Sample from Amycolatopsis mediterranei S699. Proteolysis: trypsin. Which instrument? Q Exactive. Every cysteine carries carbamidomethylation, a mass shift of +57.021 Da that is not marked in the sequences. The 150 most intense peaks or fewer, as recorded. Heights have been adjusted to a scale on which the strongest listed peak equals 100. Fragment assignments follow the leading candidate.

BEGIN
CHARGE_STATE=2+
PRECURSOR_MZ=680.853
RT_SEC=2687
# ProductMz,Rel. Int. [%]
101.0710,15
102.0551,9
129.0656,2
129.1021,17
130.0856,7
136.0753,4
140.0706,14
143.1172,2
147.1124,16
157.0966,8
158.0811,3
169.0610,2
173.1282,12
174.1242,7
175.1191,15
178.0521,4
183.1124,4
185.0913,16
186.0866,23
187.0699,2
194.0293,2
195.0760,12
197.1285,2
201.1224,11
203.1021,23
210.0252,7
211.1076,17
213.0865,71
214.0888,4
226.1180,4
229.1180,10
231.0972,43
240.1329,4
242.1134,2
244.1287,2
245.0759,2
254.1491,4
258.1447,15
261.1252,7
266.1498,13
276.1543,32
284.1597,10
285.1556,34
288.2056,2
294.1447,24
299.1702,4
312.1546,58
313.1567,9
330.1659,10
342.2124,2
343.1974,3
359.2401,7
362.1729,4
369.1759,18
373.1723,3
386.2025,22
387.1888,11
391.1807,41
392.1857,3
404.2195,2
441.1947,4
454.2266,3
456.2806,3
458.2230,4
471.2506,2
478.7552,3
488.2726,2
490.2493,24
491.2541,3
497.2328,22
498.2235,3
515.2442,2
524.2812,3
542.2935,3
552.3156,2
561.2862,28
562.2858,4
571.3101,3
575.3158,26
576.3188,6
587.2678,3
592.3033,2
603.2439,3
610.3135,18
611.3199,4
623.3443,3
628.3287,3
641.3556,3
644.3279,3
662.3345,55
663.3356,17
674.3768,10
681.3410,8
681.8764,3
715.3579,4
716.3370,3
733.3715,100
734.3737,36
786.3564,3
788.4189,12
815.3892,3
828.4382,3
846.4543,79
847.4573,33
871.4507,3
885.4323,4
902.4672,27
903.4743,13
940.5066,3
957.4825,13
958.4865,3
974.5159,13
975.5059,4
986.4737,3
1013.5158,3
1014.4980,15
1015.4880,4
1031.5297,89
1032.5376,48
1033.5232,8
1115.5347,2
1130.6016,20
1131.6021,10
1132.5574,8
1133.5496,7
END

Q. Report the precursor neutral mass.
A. The calculation (m/z − 1.00728) × 2 returns 1359.691 Da.

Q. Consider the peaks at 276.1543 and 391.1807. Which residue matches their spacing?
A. The residue mass of aspartate (D) is 115.0269, which matches the gap of 115.0264.

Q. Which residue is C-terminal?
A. K, that is, lysine.

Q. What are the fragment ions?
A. imm. Q 101.0710, a1+ 102.0551, y1-H2O+ 129.1021, y1-NH3+ 130.0856, y1+ 147.1124, int VG 157.0966, int TV-CO 173.1282, int TV-H2O 183.1124, int GQ 186.0866, int TV 201.1224, a2+ 203.1021, b2-H2O+ 213.0865, b2-H2O+ iso1 214.0888, int ATA-H2O 226.1180, b2+ 231.0972, int ATA 244.1287, int DE 245.0759, y2-H2O+ 258.1447, y2+ 276.1543, int VGQ 285.1556, int GQL 299.1702, b3-H2O+ 312.1546, b3-H2O+ iso1 313.1567, b3+ 330.1659, int ATAV 343.1974, b4-H2O+ 369.1759, y3-H2O+ 373.1723, int TVGQ 386.2025, b4+ 387.1888, y3+ 391.1807, y3+ iso1 392.1857, y9-H2O++ 478.7552, y4+ 490.2493, y4+ iso1 491.2541, b5-H2O+ 497.2328, b5+ 515.2442, y5+ 561.2862, y5+ iso1 562.2858, b6-H2O+ 610.3135, b6-H2O+ iso1 611.3199, b6+ 628.3287, y6-H2O+ 644.3279, y6+ 662.3345, y6+ iso1 663.3356, y7-H2O+ 715.3579, y7-NH3+ 716.3370, y7+ 733.3715, y7+ iso1 734.3737, y8-H2O+ 828.4382, y8+ 846.4543, y8+ iso1 847.4573, b9+ 871.4507, y9-NH3+ 957.4825, y9-NH3+ iso1 958.4865, y9+ 974.5159, y10-H2O+ 1013.5158, y10-NH3+ 1014.4980, y10+ 1031.5297, y10+ iso1 1032.5376, y11+ 1130.6016, y11+ iso1 1131.6021

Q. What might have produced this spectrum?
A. ETVGQLATAVDEK (99%)

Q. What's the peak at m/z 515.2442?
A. Peak at m/z 515.2442, assigned b5+: the first 5 residues (ETVGQ), charge 1+.

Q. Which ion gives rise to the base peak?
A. That peak, m/z 733.3715, is y7+: the last 7 residues (ATAVDEK), charge 1+.

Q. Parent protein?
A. Acyl carrier protein (RAM_17785, A0A9R0U8V8), residues 68 to 80.

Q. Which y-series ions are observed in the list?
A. y1, y2, y3, y4, y5, y6, y7, y8, y9, y10 and y11.